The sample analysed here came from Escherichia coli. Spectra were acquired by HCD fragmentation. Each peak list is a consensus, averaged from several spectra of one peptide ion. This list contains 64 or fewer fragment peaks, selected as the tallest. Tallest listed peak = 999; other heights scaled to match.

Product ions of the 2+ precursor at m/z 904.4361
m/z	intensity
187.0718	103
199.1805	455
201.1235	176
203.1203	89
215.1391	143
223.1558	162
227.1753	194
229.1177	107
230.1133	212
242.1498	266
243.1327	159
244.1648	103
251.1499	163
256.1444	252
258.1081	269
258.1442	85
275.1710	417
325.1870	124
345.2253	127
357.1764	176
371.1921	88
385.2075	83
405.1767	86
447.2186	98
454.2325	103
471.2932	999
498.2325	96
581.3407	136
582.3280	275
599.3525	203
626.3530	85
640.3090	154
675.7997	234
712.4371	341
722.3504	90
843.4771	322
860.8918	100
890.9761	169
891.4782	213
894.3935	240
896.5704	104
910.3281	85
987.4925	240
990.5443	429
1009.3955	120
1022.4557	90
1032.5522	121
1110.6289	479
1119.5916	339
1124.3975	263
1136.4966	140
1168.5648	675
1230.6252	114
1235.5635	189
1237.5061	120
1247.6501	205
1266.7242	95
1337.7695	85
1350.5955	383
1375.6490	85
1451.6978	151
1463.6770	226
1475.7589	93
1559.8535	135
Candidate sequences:
- AVADPWPGAFSYVGN[Deamidated]QK, probability 90%
Modified residues: deamidation on N15 | Monoisotopic mass: 1806.8577 Da | Matched intensity: 17% | Species: Escherichia coli
Labelled peaks: 1168.5648 is y11 | 275.1710 is y2 | 242.1498 is b3 | 357.1764 is b4 | 640.3090 is b6 | 1451.6978 is y13 | 454.2325 is b5 | 447.2186 is y4 | 258.1442 is y2-NH3